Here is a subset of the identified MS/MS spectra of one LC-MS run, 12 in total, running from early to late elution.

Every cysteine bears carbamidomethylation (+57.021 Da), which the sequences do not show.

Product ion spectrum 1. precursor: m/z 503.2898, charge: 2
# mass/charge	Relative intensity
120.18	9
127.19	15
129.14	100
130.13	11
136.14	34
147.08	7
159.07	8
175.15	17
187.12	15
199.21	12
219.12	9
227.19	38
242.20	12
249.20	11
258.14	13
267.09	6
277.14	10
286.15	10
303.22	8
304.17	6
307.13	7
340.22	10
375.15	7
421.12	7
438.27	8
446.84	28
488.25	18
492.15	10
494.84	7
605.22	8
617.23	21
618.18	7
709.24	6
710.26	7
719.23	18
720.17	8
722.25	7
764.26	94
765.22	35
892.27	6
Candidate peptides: {"LKFELAER": "99%"}
Assigned peaks: 120.18 immonium F | 175.15 y1+ | 242.20 b2+ | 286.15 y2-H2O+ | 375.15 y3+ | 446.84 y7++ | 488.25 y4+ | 617.23 y5+ | 618.18 y5+ isotope | 764.26 y6+ | 765.22 y6+ isotope | 892.27 y7+

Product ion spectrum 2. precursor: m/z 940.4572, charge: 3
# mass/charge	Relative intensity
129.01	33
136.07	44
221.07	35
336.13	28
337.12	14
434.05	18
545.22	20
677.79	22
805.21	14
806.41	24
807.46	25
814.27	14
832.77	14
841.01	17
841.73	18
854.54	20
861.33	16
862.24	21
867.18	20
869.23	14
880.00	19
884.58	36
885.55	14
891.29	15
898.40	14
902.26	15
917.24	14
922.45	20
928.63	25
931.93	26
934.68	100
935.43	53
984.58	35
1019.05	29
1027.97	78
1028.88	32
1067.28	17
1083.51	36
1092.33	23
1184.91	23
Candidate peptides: {"YGSGSGQQSVTGVEQKEDVNSHWVIK": "90%"}
Assigned peaks: 129.01 y1-H2O+ | 136.07 immonium Y | 221.07 b2+ | 434.05 b5-H2O+ | 545.22 y4+ | 677.79 y11++ | 806.41 y13++ | 862.24 b17++ | 867.18 y24+++ | 884.58 y15++ | 934.68 precursor-H2O+++ | 935.43 y16++ | 984.58 y17++ | 1019.05 y18-H2O++ | 1027.97 y18++ | 1092.33 y19++ | 1184.91 y21++

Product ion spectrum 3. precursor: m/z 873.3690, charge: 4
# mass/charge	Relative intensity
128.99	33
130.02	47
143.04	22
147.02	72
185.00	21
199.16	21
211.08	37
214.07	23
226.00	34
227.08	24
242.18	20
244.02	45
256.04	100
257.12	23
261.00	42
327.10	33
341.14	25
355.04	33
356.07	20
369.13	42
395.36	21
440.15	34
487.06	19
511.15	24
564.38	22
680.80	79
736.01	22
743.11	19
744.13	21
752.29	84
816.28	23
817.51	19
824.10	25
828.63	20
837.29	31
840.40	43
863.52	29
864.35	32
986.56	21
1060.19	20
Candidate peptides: {"AALLAAAAQQQHQQLEEQHDDDDGDGDDDENQ": "90%"}
Assigned peaks: 128.99 y1-H2O+ | 143.04 b2+ | 147.02 y1+ | 185.00 b4++ | 256.04 b3+ | 261.00 y2+ | 341.14 a4+ | 369.13 b4+ | 440.15 b5+ | 487.06 y4-H2O+ | 511.15 b6+ | 837.29 b16++

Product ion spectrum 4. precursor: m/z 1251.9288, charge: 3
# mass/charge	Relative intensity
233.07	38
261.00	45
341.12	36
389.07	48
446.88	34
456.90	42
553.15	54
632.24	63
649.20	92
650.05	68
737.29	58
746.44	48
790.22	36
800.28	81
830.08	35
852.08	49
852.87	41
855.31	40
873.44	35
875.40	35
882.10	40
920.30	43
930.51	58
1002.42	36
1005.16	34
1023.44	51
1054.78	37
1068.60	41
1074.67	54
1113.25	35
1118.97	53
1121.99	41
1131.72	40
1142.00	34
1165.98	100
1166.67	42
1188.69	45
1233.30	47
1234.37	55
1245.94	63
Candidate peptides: {"KEPSHNNNNNIVMNSSINSGMTHPISSLSPYQNK": "90%"}
Assigned peaks: 261.00 y2+ | 389.07 y3+ | 649.20 y5+ | 1023.44 y9+ | 1074.67 y20++ | 1131.72 y21++ | 1142.00 b21++ | 1245.94 precursor-H2O+++

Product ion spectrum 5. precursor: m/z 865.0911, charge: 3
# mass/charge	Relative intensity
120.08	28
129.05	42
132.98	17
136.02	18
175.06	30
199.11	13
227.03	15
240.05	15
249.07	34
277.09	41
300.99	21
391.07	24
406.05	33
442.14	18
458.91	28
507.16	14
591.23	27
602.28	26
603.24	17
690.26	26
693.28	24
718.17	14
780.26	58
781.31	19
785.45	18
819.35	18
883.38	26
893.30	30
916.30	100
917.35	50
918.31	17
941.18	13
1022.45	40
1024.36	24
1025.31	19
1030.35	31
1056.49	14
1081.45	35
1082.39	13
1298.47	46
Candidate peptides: {"ASCYSVDKLPLNSQNPEVTVTDR": "90%"}
Assigned peaks: 136.02 immonium Y | 175.06 y1+ | 300.99 b3-H2O+ | 391.07 y3+ | 458.91 y8++ | 591.23 y5+ | 690.26 y6+ | 718.17 b13++ | 785.45 y14++ | 819.35 y7+ | 883.38 a8+ | 893.30 b8-H2O+ | 916.30 y8+ | 917.35 y8+ isotope | 1024.36 b9+ | 1025.31 b9+ isotope | 1030.35 y9+ | 1056.49 y19++

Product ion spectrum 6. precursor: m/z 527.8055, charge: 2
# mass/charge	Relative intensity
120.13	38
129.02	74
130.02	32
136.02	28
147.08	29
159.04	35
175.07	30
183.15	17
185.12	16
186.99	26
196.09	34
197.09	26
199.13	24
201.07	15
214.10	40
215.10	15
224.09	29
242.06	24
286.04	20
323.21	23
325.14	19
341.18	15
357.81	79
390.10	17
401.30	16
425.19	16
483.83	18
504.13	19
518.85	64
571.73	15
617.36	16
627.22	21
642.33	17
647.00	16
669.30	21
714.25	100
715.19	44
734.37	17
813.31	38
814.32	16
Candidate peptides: {"QIVPLNWGK": "99%"}
Assigned peaks: 129.02 y1-H2O+ | 147.08 y1+ | 159.04 immonium W | 186.99 y2-NH3+ | 214.10 a2+ | 224.09 b2-H2O+ | 242.06 b2+ | 341.18 b3+ | 357.81 y6++ | 390.10 y3+ | 504.13 y4+ | 518.85 precursor-H2O++ | 617.36 y5+ | 714.25 y6+ | 715.19 y6+ isotope | 813.31 y7+ | 814.32 y7+ isotope

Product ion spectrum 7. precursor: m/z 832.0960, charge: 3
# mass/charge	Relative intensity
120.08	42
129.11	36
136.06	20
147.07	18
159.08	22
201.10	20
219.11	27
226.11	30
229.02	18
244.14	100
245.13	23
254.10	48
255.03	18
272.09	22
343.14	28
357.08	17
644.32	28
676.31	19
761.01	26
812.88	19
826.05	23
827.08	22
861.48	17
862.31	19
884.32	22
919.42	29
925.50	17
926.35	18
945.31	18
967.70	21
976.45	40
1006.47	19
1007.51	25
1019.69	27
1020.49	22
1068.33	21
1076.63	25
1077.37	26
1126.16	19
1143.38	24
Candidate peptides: {"ASLANSNADMSANGAIASHLQLIPK": "90%"}
Assigned peaks: 129.11 y1-H2O+ | 147.07 y1+ | 159.08 b2+ | 226.11 y2-H2O+ | 244.14 y2+ | 254.10 b3-H2O+ | 272.09 b3+ | 343.14 b4+ | 357.08 y3+ | 919.42 y18++ | 976.45 y19++ | 1006.47 y9+ | 1019.69 y20++ | 1076.63 y21++ | 1126.16 b23++

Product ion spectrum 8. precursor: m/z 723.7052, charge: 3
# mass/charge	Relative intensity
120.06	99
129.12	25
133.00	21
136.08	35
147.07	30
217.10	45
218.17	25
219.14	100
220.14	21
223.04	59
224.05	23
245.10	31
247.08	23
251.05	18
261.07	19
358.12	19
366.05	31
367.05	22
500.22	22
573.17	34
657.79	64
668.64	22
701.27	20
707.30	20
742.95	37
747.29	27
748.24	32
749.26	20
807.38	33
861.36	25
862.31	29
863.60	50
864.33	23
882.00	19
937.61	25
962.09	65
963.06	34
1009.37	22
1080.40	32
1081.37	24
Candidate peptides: {"FVCDLQNLVGHTPEELVAK": "90%"}
Assigned peaks: 120.06 immonium F | 129.12 y1-H2O+ | 147.07 y1+ | 219.14 a2+ | 247.08 b2+ | 861.36 b15-H2O++ | 882.00 y16++ | 962.09 y17++ | 1080.40 y10+ | 1081.37 y10+ isotope

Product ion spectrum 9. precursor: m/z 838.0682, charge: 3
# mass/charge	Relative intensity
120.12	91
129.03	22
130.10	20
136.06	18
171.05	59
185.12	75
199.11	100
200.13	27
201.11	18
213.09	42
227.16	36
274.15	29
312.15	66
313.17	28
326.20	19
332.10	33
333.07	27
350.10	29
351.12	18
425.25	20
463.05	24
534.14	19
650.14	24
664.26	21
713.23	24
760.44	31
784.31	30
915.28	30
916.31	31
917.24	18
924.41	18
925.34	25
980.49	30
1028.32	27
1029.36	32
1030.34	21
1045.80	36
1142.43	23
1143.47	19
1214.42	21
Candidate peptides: {"VVLLLQDGTFMMTEMHEDQFK": "90%"}
Assigned peaks: 120.12 immonium F | 129.03 y1-H2O+ | 171.05 a2+ | 199.11 b2+ | 312.15 b3+ | 425.25 b4+ | 1045.80 b18++

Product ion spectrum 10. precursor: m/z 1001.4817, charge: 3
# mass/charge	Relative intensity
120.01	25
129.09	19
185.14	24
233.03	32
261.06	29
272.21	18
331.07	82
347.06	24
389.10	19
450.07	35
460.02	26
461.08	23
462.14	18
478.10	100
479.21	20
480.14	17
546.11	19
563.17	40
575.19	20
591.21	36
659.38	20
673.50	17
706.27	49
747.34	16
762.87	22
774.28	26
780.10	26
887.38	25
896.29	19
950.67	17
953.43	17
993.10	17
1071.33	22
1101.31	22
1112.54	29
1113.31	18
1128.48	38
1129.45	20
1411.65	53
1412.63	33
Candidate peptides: {"IFNAEVLFREDCTEDEFIDVVTANR": "90%"}
Assigned peaks: 120.01 immonium F | 233.03 a2+ | 261.06 b2+ | 347.06 a3+ | 546.11 b9++ | 575.19 b5+ | 659.38 y6+ | 774.28 y7+ | 887.38 y8+

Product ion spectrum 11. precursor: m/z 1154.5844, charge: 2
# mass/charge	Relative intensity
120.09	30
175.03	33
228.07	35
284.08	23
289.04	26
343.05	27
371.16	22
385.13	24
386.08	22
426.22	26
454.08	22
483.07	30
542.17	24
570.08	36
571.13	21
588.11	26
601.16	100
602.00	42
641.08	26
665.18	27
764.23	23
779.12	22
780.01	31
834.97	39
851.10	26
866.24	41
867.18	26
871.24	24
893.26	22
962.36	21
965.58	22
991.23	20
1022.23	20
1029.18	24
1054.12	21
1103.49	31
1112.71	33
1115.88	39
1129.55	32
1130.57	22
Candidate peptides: {"STGAALSIAVGLLECTYPNTGGR": "90%"}
Assigned peaks: 175.03 y1+ | 228.07 b3-H2O+ | 289.04 y3+ | 483.07 b6-H2O+ | 570.08 b7-H2O+ | 588.11 b7+ | 601.16 y6+ | 602.00 y6+ isotope | 764.23 y7+ | 871.24 b10+

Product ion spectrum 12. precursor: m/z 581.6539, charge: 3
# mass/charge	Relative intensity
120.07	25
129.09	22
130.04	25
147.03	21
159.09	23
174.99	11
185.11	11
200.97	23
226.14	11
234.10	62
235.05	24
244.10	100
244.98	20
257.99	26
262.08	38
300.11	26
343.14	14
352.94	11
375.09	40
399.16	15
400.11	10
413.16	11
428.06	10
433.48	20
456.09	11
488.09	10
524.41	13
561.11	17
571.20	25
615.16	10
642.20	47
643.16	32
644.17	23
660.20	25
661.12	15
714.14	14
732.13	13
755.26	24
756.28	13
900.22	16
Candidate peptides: {"NFIWVAEQLADIVPK": "99%"}
Assigned peaks: 120.07 immonium F | 147.03 y1+ | 159.09 immonium W | 234.10 a2+ | 244.10 y2+ | 262.08 b2+ | 343.14 y3+ | 375.09 b3+ | 456.09 y4+ | 561.11 b4+ | 571.20 y5+ | 642.20 y6+ | 660.20 b5+ | 755.26 y7+ | 756.28 y7+ isotope

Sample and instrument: Species in the dataset: Drosophila melanogaster and Homo sapiens. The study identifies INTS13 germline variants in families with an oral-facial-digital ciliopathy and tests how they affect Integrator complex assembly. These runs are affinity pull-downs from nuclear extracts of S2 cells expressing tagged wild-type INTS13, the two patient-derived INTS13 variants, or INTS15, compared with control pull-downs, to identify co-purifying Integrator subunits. Conditions of this sample: strain: S2. Digestion: trypsin. Mass spectrometer used: Orbitrap Fusion. The fragment scans are low resolution (about ±0.5 m/z).